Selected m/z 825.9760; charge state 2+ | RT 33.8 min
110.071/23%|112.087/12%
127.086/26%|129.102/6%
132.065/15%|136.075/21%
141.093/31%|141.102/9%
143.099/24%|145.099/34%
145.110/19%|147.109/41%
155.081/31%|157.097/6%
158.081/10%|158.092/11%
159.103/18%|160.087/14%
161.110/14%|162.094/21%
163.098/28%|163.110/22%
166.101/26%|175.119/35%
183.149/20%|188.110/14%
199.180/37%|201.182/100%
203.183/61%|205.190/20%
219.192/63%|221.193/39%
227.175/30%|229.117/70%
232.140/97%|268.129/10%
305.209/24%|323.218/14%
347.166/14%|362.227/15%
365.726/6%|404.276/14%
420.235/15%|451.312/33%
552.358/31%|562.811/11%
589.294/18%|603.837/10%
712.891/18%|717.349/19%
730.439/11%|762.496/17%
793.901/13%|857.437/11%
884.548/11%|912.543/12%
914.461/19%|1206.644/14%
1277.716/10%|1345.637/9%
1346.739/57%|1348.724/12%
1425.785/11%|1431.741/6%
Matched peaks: 175.119 is y(1) +R | 232.140 is y(2) +G | 347.166 is y(3) +D | 589.294 is y(5) +LE | 717.349 is y(6) +Q | 603.837 is y(8)^2+ +GK(itraq8) | 1277.716 is y(9) +A | 712.891 is y(10)^2+ +F | 227.175 is b(2) +LI | 158.092 is y(1)-NH3 | 199.180 is a(2) | 112.087 is R-NH3 immonium | 305.209 is cleaved tag
Peptide matches:
  LIFAGK(itraq8)QLEDGR, very high
Calculated mass: 1649.9408 Da; Bonds covered: 8 of 11; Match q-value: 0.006; Measured neutral mass: 1649.937 Da

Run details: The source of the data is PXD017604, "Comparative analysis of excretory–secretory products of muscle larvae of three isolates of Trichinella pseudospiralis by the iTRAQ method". The sample derives from Trichinella pseudospiralis. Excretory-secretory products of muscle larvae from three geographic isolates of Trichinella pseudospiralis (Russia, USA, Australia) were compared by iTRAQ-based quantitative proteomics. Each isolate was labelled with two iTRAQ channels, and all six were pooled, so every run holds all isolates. Protease used: trypsin. MS instrument: Q Exactive.